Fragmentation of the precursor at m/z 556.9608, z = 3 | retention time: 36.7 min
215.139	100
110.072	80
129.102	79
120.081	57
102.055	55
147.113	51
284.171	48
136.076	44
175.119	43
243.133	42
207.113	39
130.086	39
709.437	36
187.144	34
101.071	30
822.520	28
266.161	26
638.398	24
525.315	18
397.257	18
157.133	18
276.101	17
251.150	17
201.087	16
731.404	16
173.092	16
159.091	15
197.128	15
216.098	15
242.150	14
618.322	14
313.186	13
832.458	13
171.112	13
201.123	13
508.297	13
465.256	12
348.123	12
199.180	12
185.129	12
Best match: LEAEM(ox)QELAIQLHK
Estimated confidence: 99%
Monoisotopic mass: 1667.8553 Da; Precursor error: +3.2 ppm; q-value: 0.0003; Protein: Ankyrin repeat and SAM domain-containing protein 3 (ANKS3, Q6ZW76); Location: 504-517; Protein's organism: Homo sapiens; Residues the ladder does not order: L1-E2, A3-E7
Peak labels: 101.071 is immonium Q, 102.055 is immonium E, 110.072 is immonium H, 129.102 is y1-H2O, 130.086 is y1-NH3, 147.113 is y1, 157.133 is int(LA-CO), 173.092 is int(EA-CO), 185.129 is int(LA), 201.087 is int(EA), 215.139 is a2, 242.150 is int(IQ), 243.133 is b2, 251.150 is int(LH), 266.161 is y2-H2O, 276.101 is int(M(ox)Q), 284.171 is y2, 313.186 is int(AIQ), 348.123 is int(AEM(ox)), 397.257 is y3, 525.315 is y4, 638.398 is y5, 709.437 is y6, 822.520 is y7

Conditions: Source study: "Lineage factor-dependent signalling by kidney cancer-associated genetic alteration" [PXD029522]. In terms of species, the sample is from Homo sapiens. Experimental condition: material: cells; health: clear cell renal cell carcinoma; treatment: anti-HIF2A pull-down. The proteins had been digested by trypsin. Instrument: Q Exactive, HCD.